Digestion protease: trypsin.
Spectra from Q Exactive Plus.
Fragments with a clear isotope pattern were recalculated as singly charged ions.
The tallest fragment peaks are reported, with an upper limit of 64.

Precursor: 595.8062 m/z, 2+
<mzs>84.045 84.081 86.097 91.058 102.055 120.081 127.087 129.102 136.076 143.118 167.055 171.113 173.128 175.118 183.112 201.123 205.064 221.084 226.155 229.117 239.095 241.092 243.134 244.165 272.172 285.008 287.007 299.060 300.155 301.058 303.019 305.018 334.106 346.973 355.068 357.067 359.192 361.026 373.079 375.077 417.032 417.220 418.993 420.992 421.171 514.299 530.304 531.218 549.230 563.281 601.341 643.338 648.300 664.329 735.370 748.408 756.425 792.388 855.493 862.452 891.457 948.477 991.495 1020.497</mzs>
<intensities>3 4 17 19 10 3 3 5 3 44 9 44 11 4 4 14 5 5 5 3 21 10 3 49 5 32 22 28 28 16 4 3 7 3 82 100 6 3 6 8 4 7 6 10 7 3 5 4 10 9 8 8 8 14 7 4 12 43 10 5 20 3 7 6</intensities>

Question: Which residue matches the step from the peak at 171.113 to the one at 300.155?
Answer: Delta = 129.042; match: glutamate (E) (residue mass 129.043).

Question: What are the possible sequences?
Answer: GLEVGATGFDPK 0.99

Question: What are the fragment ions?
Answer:
  84.05 immonium E-18
  84.08 immonium K-17
  86.10 immonium L/I
  102.06 immonium E
  120.08 immonium F
  129.10 y1-18
  143.12 a2
  171.11 b2
  226.16 y2-18
  244.17 y2
  300.16 b3
  359.19 y3
  421.17 internal TGFD
  563.28 y5
  664.33 y6
  735.37 y7
  792.39 y8
  891.46 y9
  1020.50 y10

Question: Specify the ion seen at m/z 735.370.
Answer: The ion y7 gives the peak at m/z 735.370; it corresponds to the last 7 residues (ATGFDPK), charge 1+.

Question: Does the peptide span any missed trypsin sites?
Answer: Zero.

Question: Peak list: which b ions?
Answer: b2 and b3.